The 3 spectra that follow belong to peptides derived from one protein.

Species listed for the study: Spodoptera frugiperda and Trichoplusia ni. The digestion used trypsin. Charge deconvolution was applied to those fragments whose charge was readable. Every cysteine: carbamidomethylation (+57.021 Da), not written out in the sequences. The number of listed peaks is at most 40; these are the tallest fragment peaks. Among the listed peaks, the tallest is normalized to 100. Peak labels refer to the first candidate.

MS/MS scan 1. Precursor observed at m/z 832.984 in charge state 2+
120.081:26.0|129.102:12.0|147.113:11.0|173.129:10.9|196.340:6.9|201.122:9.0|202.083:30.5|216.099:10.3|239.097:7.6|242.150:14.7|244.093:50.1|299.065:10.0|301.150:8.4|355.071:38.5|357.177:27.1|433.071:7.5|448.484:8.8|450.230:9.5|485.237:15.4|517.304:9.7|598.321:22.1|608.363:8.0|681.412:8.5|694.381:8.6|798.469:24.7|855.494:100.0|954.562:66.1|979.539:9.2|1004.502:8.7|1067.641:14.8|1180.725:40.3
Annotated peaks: 129.102 -> y1-H2O, 147.113 -> y1, 216.099 -> a2, 242.150 -> IQ internal, 244.093 -> b2, 357.177 -> b3, 485.237 -> b4, 517.304 -> y4, 598.321 -> b5, 694.381 -> b6-NH3, 798.469 -> y7, 855.494 -> y8, 954.562 -> y9, 1067.641 -> y10, 1180.725 -> y11
What it could be:
* NEIQLLVGPALELQK [0.99]

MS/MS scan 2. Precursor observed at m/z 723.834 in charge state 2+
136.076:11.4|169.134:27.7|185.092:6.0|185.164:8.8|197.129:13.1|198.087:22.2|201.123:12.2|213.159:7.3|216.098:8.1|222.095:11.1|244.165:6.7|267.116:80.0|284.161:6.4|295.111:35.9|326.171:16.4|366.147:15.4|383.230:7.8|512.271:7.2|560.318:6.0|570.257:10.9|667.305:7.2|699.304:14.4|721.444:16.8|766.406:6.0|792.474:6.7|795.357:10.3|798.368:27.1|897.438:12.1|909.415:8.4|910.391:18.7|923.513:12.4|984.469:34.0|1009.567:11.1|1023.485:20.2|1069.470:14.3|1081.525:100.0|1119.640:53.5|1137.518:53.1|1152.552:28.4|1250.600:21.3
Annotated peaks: 136.076 -> imm. Y, 185.092 -> PS internal, 267.116 -> a2, 284.161 -> PSV internal, 295.111 -> b2, 366.147 -> b3, 383.230 -> PSVV internal, 512.271 -> PSVVE internal, 570.257 -> y4, 699.304 -> y5, 798.368 -> y6, 897.438 -> y7, 984.469 -> y8, 1081.525 -> y9, 1152.552 -> y10
What it could be:
* MYAPSVVEYMEK [0.99]

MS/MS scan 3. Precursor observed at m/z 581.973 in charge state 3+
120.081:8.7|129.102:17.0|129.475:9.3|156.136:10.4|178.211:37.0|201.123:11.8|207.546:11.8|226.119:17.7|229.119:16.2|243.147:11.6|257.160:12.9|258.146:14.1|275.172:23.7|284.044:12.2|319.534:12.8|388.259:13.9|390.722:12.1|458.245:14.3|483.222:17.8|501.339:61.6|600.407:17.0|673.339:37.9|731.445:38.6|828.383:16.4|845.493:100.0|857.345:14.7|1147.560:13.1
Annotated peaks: 129.102 -> y1-H2O, 201.123 -> VE-CO internal, 226.119 -> b2-NH3, 229.119 -> VE internal, 243.147 -> b2, 257.160 -> y2-H2O, 258.146 -> y2-NH3, 275.172 -> y2, 388.259 -> y3, 458.245 -> NMVL internal, 501.339 -> y4, 600.407 -> y5, 731.445 -> y6, 828.383 -> b7, 845.493 -> y7
What it could be:
* NKVEENNANMVLIQK [0.99]

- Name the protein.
  Centromere-associated protein E-like isoform X1 (LOC113507252, A0A7E5X0I2, Trichoplusia ni).